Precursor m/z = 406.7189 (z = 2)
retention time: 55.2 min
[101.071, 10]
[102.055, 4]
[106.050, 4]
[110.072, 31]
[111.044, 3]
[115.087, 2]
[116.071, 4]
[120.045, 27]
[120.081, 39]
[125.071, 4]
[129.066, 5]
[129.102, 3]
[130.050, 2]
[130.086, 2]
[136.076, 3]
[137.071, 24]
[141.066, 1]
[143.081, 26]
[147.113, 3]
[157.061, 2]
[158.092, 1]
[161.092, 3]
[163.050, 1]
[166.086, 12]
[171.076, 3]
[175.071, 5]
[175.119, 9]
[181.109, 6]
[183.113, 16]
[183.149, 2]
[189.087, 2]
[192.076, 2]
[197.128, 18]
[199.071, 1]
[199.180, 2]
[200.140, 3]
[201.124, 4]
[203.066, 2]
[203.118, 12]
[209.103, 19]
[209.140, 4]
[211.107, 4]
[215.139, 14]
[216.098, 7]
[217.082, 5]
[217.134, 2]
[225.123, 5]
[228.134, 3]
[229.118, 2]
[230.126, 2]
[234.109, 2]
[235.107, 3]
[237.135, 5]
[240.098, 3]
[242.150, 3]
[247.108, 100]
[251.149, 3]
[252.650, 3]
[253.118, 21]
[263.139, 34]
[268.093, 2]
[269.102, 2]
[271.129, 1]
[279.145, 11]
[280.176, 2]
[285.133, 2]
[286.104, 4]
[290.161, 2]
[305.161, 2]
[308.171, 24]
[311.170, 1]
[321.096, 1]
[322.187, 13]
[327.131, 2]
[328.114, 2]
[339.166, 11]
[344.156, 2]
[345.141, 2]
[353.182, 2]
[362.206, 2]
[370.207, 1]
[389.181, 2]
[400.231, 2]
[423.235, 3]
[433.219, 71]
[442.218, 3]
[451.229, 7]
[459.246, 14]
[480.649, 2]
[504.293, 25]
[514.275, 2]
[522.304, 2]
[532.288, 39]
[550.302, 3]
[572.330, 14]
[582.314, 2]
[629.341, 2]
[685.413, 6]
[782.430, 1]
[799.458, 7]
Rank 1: ELAHVPF
Confidence in the match: leaning, 65%
Other possibilities: anything else [doubtful, 35%]
Measured neutral mass: 811.423 Da
Explained peaks:
102.055,a1
110.072,Imm-H
120.081,Imm-F
166.086,y1
215.139,a2
225.123,b2-H2O
263.139,y2
308.171,internal AHV
322.187,internal LAH
362.206,y3
423.235,a4
433.219,b4-H2O
451.229,b4
522.304,a5
532.288,b5-H2O
550.302,b5
629.341,b6-H2O

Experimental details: Source organism: Drosophila melanogaster. Enzyme: trypsin. Mass spectrometer Q Exactive, fragmentation HCD.